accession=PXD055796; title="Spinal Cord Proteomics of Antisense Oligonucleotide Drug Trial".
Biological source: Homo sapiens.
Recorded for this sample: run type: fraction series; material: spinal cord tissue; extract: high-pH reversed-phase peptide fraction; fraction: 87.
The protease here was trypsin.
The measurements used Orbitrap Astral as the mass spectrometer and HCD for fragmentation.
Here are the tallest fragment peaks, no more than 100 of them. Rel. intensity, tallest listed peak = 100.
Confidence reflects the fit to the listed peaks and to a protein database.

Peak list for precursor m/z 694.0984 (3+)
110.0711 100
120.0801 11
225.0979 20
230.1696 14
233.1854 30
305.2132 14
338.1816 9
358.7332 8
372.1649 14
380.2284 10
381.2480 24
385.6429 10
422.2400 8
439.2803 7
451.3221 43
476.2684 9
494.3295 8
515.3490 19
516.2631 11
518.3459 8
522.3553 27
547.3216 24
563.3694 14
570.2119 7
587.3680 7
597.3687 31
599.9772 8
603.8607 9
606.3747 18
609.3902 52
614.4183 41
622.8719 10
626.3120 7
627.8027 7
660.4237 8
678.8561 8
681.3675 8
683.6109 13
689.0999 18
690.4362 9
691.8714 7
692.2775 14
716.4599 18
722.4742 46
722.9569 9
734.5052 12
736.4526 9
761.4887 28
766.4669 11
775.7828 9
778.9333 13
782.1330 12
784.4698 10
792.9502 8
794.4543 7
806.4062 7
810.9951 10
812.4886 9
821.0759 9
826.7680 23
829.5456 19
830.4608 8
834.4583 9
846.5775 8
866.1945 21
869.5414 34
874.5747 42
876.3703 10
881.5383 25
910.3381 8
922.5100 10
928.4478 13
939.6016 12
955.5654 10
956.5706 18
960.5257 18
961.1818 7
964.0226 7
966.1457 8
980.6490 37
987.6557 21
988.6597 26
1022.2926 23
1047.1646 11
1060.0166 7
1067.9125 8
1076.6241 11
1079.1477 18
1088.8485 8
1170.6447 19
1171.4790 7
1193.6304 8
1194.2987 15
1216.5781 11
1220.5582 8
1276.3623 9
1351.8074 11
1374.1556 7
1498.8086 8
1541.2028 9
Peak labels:
mz,ion
451.3221,y1
522.3553,y2
609.3902,y3
722.4742,y4
869.5414,y5
956.5706,y6
547.3216,y7^2+
603.8607,y8^2+
515.3490,b2
614.4183,b3
761.4887,b4
874.5747,b5
987.6557,b6
606.3747,b8^2+
736.4526,b10^2+
597.3687,b8-H2O^2+
846.5775,a5
338.1816,int IHS
372.1649,int HSF
110.0711,immonium H
120.0801,immonium F
305.2132,tag ion
Top candidate: [TMTpro]-PIVFIIHSFLSAK[TMTpro]
Estimated probability: 0.99
Formula: C89[13C]14H164N18[15N]4O22; Monoisotopic mass: 2079.2742 Da; Matched intensity: 40%; Bond coverage: 11 of 12; From protein: Beta-1-syntrophin (SNTB1, Q13884); Position in protein: 518-530; Taxon: Homo sapiens; Neutral mass: 2079.273 Da